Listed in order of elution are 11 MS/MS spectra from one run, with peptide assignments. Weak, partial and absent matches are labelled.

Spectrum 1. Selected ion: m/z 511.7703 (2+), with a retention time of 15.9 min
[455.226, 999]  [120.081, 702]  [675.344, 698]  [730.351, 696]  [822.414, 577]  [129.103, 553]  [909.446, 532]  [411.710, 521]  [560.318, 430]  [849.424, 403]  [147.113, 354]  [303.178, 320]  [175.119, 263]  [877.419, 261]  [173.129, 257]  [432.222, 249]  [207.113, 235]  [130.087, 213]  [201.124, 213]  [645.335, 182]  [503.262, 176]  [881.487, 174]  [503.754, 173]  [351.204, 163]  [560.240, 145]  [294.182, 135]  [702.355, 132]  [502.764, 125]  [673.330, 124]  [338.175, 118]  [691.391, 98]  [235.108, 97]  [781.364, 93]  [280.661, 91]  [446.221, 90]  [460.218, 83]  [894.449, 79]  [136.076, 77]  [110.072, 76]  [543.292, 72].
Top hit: not identified

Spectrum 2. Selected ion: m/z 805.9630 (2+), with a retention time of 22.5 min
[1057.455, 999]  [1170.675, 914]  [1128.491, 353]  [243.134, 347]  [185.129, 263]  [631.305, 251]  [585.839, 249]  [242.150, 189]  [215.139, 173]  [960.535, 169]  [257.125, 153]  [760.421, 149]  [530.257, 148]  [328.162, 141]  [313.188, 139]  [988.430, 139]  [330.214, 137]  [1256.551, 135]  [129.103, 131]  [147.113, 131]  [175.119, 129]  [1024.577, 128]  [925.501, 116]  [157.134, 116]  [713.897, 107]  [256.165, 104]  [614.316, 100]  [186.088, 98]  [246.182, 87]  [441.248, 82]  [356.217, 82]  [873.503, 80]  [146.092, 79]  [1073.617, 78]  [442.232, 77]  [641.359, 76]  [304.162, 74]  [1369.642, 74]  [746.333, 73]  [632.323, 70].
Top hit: unknown

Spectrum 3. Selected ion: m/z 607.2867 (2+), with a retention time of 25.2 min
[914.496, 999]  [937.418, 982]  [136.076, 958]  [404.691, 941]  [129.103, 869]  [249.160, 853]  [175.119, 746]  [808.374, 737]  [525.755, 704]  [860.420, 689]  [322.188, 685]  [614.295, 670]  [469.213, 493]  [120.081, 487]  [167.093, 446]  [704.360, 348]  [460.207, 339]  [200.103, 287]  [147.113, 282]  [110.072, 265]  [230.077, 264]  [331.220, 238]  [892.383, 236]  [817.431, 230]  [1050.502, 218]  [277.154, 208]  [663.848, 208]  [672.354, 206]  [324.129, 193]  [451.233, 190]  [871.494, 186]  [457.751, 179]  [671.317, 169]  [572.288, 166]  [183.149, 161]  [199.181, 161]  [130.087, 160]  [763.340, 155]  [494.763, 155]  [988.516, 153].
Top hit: YLEH(cam)YEFR, probability 75%; else something else, probability 25%
Fragment annotation:
H immonium 110.072
F immonium 120.081
Y immonium 136.076
y1 175.119
a2 249.160
b2 277.154
y2 322.188
int(EH(cam)) 324.129
y5++ 404.691
y3 451.233
y6-H2O++ 460.207
y6++ 469.213
y7++ 525.755
y4 614.295
b5 763.340
y5 808.374
b6 892.383
y6 937.418
y7 1050.502

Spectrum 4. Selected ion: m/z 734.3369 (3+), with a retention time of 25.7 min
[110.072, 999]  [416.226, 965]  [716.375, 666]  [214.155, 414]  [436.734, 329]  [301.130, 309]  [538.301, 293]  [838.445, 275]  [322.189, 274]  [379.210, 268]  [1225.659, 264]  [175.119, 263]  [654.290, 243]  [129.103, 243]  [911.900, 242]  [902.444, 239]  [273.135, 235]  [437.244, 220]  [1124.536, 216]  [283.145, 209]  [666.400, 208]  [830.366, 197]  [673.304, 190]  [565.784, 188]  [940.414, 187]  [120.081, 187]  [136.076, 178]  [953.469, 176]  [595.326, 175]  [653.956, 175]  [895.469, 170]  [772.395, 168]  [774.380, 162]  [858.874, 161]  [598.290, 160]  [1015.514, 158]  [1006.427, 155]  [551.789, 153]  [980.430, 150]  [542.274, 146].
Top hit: (cam)-ALHYFSDDAGNDGDKTYVR, probability 60%; else ALH(cam)YFSDDAGNDGDKTYVR, probability 10%; else something else, probability 30%
Localization is not certain.
Fragment annotation under the best match:
H immonium 110.072
F immonium 120.081
Y immonium 136.076
y1 175.119
a2 214.155
int(HY-CO) 273.135
int(HY) 301.130
b3 379.210
y4 538.301
b4 542.274
y11++ 598.290
y17+++ 653.956
y17+++ M+1 654.290
y5 666.400
y15++ 830.366
y7 838.445
y16++ 911.900
y8 953.469
y17++ 980.430
b8 1006.427
y10 1124.536

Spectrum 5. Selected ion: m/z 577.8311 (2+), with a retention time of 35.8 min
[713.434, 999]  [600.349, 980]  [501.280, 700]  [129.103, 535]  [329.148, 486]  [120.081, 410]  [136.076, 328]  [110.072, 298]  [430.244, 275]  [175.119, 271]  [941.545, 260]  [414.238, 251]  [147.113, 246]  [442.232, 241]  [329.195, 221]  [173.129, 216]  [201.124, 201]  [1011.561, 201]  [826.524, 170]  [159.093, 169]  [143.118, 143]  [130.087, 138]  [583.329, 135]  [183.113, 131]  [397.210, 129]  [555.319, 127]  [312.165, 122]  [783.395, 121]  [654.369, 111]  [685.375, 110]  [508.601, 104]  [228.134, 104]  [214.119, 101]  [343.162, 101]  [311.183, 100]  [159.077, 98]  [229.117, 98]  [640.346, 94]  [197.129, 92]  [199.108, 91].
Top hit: no reliable match

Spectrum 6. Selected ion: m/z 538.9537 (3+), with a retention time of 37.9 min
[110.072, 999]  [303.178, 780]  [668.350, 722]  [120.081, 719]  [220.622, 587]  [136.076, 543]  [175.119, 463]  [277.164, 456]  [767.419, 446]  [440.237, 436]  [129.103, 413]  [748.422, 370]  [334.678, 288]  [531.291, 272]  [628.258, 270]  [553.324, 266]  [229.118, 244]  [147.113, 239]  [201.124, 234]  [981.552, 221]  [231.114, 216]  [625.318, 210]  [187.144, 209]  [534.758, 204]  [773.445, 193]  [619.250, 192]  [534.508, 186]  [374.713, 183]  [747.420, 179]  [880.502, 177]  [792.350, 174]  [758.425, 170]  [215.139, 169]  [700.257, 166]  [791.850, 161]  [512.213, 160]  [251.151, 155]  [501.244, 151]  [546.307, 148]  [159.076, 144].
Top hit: no reliable match

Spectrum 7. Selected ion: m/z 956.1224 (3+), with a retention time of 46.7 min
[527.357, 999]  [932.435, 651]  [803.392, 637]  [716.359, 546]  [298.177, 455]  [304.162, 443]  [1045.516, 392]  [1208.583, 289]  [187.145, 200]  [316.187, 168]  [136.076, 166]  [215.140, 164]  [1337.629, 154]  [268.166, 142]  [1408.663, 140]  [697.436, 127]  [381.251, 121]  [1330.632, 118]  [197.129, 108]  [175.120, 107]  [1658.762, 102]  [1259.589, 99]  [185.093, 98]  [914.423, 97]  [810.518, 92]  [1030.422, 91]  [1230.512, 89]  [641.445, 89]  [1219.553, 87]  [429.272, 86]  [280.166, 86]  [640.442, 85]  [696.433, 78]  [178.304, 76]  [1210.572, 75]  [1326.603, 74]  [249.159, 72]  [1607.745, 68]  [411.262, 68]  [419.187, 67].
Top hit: ITTLSDSGEHFAAQAEYLESP(ox)AIDER, probability 70%; else something else, probability 30%
Fragment annotation:
Y immonium 136.076
y1 175.120
int(P(ox)A) 185.093
a2 187.145
b2-H2O 197.129
b2 215.140
b3-H2O 298.177
y2 304.162
b3 316.187
b4-H2O 411.262
y3 419.187
b4 429.272
y6 716.359
y7 803.392
y8-H2O 914.423
y8 932.435
y9 1045.516
y10 1208.583
y22++ 1219.553
b12 1259.589
y24++ 1326.603
b13 1330.632
y11 1337.629
y12 1408.663
y14 1607.745
b16 1658.762

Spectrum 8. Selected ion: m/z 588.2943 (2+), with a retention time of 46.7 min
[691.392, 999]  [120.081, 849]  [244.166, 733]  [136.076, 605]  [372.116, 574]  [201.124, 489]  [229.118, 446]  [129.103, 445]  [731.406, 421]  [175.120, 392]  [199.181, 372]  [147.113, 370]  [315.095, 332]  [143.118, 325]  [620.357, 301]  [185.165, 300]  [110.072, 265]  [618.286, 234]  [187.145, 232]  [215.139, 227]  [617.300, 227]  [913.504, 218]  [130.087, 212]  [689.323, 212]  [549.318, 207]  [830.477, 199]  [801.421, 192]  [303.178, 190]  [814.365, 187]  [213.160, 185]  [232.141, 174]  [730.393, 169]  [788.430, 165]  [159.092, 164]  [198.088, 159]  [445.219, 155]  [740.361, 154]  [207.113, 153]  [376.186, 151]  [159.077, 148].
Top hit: (fo)-GNDGIAAFVQR, probability 90%
Matched intensity: 31%
Fragment annotation:
F immonium 120.081
y1 175.120
y2 303.178
b3 315.095
b4 372.116
y4 549.318
y5 620.357
y6 691.392

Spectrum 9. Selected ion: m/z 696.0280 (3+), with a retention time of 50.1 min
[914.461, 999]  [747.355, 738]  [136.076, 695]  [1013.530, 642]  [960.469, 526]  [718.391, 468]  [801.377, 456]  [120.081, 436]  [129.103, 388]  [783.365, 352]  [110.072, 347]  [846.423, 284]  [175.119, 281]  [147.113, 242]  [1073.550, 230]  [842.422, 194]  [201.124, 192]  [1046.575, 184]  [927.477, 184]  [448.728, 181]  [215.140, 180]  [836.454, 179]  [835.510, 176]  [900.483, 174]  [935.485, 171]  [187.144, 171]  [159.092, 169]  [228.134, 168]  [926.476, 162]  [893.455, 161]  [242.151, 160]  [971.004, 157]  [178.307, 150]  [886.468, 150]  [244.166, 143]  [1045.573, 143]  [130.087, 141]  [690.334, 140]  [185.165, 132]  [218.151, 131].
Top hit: unknown

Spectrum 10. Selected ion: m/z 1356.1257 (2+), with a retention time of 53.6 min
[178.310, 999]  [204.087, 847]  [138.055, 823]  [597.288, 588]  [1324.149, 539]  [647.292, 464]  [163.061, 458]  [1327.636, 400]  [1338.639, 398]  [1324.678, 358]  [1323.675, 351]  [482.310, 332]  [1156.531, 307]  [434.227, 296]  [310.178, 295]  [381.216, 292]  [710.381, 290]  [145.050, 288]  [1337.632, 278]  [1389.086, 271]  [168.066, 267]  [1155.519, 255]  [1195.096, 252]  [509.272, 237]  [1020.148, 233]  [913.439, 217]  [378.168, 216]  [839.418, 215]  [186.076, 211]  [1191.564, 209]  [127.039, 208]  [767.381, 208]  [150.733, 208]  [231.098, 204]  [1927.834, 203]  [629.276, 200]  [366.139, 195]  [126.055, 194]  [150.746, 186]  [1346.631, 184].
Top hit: TEFLFMDRDSLPTEDEQFQAYK at M+1, probability 90%
Matched intensity: 23%
Fragment annotation:
b2 231.098
y2 310.178
b3 378.168
y3 381.216
y4 509.272
y6-NH3 767.381
y7 913.439
b9 1155.519
b19-H2O++ 1156.531
b11-H2O 1337.632
b11-H2O M+1 1338.639
p-H2O++ 1346.631

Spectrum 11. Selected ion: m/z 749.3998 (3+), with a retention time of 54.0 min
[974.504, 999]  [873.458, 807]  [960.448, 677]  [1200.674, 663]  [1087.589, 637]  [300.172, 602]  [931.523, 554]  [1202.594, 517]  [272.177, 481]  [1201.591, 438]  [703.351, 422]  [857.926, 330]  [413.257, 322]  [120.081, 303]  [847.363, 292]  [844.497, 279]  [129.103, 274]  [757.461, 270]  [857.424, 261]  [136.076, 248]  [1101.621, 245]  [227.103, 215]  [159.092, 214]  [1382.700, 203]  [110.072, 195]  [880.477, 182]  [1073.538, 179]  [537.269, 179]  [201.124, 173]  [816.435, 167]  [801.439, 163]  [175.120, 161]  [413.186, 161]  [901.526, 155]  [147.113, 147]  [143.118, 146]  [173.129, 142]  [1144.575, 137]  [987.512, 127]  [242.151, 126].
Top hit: RLM(ox)DEEGILAGISSGAAVAAAVK at M+1, probability 90%
Matched intensity: 34%
Fragment annotation:
y1-H2O 129.103
y1 147.113
int(LAG) 242.151
b9++ 537.269
y9 757.461
y10 844.497
b7 847.363
y11 931.523
b8 960.448
b9 1073.538
y13 1101.621
b10 1144.575
b11 1201.591
b11 M+1 1202.594

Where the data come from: Enzyme: trypsin. The instrument was Orbitrap Fusion Lumos, and the fragmentation method was HCD.